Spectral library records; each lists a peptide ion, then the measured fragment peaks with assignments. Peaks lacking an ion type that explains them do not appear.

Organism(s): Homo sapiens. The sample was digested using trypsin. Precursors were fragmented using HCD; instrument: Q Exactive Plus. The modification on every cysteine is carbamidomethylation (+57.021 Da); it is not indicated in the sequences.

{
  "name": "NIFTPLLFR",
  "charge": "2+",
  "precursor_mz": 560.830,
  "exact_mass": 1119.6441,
  "mzs": [120.081, 158.092, 175.119, 183.149, 199.180, 200.139, 211.143, 227.175, 228.134, 249.123, 323.207, 628.380, 645.407, 746.457, 875.514, 893.523],
  "intensities": [2542, 620, 3216, 476, 1851, 9999, 593, 674, 1991, 427, 487, 649, 3481, 2050, 622, 8217],
  "label": ["imm F", "y1-NH3", "y1", "internal-PL-CO", "internal-LL-CO", "a2", "internal-PL", "internal-LL", "b2", "internal-FT", "y5++", "y5-NH3", "y5", "y6", "y7-H2O", "y7"]
}
Certainty: 99%

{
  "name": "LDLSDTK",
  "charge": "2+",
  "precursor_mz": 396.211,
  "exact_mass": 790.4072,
  "mzs": [129.102, 130.086, 147.113, 201.123, 229.118, 230.149, 248.160, 304.114, 316.150, 363.187, 450.219, 563.304, 660.318, 678.329],
  "intensities": [6899, 3691, 5131, 5834, 4267, 1694, 9999, 746, 1014, 1832, 4126, 5966, 1306, 7514],
  "label": ["y1-H2O", "y1-NH3", "y1", "a2", "b2", "y2-H2O", "y2", "internal-SDT", "internal-DLS", "y3", "y4", "y5", "y6-H2O", "y6"]
}
Certainty: 99%

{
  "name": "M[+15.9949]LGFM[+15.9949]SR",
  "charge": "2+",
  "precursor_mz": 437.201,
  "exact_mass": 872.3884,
  "mzs": [120.081, 158.092, 175.119, 197.128, 233.132, 261.127, 262.151, 345.187, 492.259, 549.277, 613.276, 662.363],
  "intensities": [6093, 1182, 4399, 983, 7489, 831, 1280, 1059, 1217, 9999, 3989, 1317],
  "label": ["imm F", "y1-NH3", "y1", "b2-CH4SO", "a2", "b2", "y2", "y3-CH4SO", "y4-CH4SO", "y5-CH4SO", "y5", "y6-CH4SO"]
}
Certainty: 99%

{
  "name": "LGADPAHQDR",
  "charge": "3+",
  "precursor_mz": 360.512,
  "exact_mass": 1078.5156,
  "mzs": [101.071, 110.071, 112.087, 129.066, 141.102, 143.118, 158.093, 159.076, 169.097, 171.113, 175.119, 187.071, 244.093, 278.135, 290.145, 313.652, 362.180, 418.204, 419.689, 483.721, 555.263, 626.299, 723.353],
  "intensities": [2295, 5312, 861, 3498, 1510, 878, 777, 1070, 1007, 1423, 5546, 1161, 1277, 4692, 814, 1484, 9999, 2851, 1089, 1020, 5493, 4502, 6000],
  "label": ["imm Q", "imm H", "imm R-NH3", "internal-GA", "internal-PA-CO", "a2", "y1-NH3", "internal-AD-CO", "internal-PA", "b2", "y1", "internal-AD", "internal-QD", "y4++", "y2", "y5++", "y6++", "y3", "y7++", "y9++", "y4", "y5", "y6"]
}
Certainty: 99%

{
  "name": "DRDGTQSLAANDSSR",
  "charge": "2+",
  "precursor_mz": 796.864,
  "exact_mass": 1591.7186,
  "mzs": [112.087, 158.092, 175.119, 245.124, 255.108, 262.150, 272.135, 349.182, 387.161, 464.208, 578.251, 649.290, 673.289, 720.325, 730.346, 730.841, 739.352, 760.320, 787.861, 788.356, 833.409, 873.405, 920.443, 944.441, 1015.479, 1048.504, 1129.519, 1206.571, 1244.549, 1304.577, 1321.602],
  "intensities": [476, 503, 2125, 518, 1292, 463, 1170, 8120, 2411, 467, 690, 1128, 491, 1804, 495, 1184, 9999, 448, 2823, 5133, 759, 709, 1563, 702, 632, 656, 1085, 2042, 4270, 485, 1023],
  "label": ["imm R-NH3", "y1-NH3", "y1", "y2-NH3", "b2-NH3", "y2", "b2", "y3", "b3", "y4", "y5", "y6", "b6", "y7", "y14-H2O++", "y14-NH3++", "y14++", "b7", "precursor-H2O++", "precursor-NH3++", "y8", "b8", "y9", "b9", "b10", "y10", "b11", "y12", "b12", "y13-NH3", "y13"]
}
Certainty: 99%